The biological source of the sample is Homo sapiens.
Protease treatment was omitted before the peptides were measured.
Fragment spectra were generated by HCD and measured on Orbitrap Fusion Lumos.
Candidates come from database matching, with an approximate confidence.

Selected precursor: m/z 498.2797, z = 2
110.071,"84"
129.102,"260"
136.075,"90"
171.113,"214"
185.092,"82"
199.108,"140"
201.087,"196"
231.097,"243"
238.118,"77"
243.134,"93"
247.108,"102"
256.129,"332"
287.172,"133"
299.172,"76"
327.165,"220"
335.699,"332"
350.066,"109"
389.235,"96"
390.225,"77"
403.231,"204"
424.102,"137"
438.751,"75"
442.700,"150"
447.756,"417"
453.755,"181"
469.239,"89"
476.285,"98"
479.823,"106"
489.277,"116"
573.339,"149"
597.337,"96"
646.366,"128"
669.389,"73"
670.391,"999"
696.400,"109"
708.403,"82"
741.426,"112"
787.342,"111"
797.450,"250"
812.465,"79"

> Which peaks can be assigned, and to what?
469.239 y4; 597.337 y5; 299.172 y5^2; 696.400 y6; 797.450 y7; 447.756 y8^2; 199.108 b2; 389.235 b7^2; 453.755 b8^2; 201.087 y2-H2O; 390.225 y7-H2O^2; 438.751 y8-H2O^2; 646.366 b6-H2O; 171.113 a2; 489.277 parent-H2O^2; 110.071 imm(H)

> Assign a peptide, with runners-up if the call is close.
{"TPTVKHLEA": "99%"}

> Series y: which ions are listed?
y4, y5, y6, y7 and y8.

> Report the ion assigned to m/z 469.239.
m/z 469.239 is labelled y4, which refers to the last 4 residues (HLEA), charge 1+.

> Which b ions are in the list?
b2, b7 and b8.